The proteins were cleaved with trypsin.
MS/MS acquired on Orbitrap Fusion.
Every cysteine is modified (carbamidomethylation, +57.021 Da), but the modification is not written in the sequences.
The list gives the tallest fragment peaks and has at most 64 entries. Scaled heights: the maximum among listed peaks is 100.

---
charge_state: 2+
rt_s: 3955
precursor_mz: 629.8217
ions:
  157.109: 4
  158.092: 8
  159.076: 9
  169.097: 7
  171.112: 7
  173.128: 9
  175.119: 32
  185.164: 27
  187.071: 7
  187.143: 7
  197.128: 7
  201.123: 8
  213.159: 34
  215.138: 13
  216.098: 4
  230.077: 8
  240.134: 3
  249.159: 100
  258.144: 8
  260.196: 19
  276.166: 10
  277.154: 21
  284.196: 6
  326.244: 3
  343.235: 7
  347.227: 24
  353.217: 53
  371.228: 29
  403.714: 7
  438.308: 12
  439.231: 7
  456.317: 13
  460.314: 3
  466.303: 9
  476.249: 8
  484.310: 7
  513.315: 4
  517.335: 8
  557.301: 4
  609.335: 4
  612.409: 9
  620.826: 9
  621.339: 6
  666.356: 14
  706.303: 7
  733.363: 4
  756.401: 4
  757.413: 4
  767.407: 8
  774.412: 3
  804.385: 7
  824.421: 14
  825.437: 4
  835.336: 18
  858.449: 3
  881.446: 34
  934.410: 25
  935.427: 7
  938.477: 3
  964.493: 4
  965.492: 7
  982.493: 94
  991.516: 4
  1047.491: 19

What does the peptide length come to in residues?
It contains 12 residues.

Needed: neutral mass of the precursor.
M = (m/z − 1.00728) × 2 = 1257.629 Da.

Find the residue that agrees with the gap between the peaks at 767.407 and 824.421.
The gap is 57.014, which matches glycine (G), residue mass 57.021.

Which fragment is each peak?
ion	m/z
y1-H2O	157.109
y1-NH3	158.092
TG internal	159.076
GL internal	171.112
y1	175.119
IT-CO internal	187.143
IT-H2O internal	197.128
IT internal	215.138
TGG internal	216.098
a2	249.159
y2	276.166
b2	277.154
y8-H2O^2+	403.714
y3	439.231
y5	609.335
y6	666.356
y7	767.407
y8	824.421
y9	881.446
y10	982.493

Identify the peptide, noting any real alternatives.
YITGGTGGLYTR
Confidence: 99%
Probably co-isolated: VLIVEDDAETR, charge 2, m/z 630.33; its peaks: b2 213.159, b3 326.244, y4 476.249, y6 706.303, y7 835.336, y8 934.410, y9 1047.491